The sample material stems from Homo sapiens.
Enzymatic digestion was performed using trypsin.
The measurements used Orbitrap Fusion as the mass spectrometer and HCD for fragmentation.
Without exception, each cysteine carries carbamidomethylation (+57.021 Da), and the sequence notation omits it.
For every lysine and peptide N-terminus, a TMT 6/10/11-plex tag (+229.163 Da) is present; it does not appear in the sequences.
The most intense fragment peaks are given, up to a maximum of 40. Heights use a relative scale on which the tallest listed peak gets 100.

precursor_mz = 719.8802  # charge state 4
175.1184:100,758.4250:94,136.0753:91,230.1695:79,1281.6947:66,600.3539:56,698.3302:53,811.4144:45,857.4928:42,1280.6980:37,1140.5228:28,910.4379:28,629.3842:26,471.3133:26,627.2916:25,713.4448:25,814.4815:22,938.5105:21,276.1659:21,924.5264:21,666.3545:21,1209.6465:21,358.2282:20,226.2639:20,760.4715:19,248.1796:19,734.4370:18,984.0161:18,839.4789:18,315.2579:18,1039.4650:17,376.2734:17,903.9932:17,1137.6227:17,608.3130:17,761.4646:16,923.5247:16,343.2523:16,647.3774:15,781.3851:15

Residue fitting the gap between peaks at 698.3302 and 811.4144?
Peak-to-peak difference 113.0842; matches leucine or isoleucine (L/I), residue mass 113.0841.

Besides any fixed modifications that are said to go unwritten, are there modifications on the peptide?
Modifications to report: none.

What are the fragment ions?
175.1184 = y1 +R, 627.2916 = y5, 698.3302 = y6 +A, 811.4144 = y7 +L, 358.2282 = b1 +Q, 471.3133 = b2 +I, 600.3539 = b3 +E, 713.4448 = b4 +I, 814.4815 = b5 +T, 839.4789 = b10++, 903.9932 = b11++ +E, 984.0161 = b12++ +C, 136.0753 = Y immonium, 230.1695 = tag ion

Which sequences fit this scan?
{"QIEITIYKDDECVLANNSHR": "99%"}

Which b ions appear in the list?
b1, b2, b3, b4, b5, b10, b11 and b12.

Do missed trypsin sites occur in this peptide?
1 missed, following K8.

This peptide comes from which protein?
Dystonin (DST, Q03001), residues 900 to 919.